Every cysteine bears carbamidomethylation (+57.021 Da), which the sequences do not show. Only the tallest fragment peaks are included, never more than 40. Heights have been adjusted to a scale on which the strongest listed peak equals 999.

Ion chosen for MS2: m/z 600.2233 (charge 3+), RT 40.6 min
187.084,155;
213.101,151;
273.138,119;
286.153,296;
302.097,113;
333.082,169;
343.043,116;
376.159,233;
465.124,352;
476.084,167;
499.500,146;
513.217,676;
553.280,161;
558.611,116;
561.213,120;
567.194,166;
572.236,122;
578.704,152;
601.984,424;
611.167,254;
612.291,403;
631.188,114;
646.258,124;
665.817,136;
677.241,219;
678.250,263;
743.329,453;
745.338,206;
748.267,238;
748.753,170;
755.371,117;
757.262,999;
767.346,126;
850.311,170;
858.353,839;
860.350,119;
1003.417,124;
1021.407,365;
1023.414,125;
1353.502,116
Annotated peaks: y2 = 213.101; b2 = 286.153; int CDG = 333.082; y3 = 376.159; y4 = 513.217; b4 = 561.213; y5 = 612.291; y11^2+ = 677.241; y6 = 743.329; y12-H2O^2+ = 748.267; y12^2+ = 757.262; y13^2+ = 850.311; y7 = 858.353; y8-H2O = 1003.417; y8 = 1021.407; y11 = 1353.502
Candidates, best first:
1) VWCDGCYDMVHYGH | 0.99
Modified residues: only the fixed ones | Elemental formula: C78H103N21O23S3 | Calculated mass: 1797.6698 Da | Bond coverage: 11 of 13 | Protein's organism: Homo sapiens | Measured neutral mass: 1797.648 Da

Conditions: Species: Homo sapiens. Conditions of this sample: material: esophagogastric junction tissue. enzyme=trypsin. The instrument used was autoflex.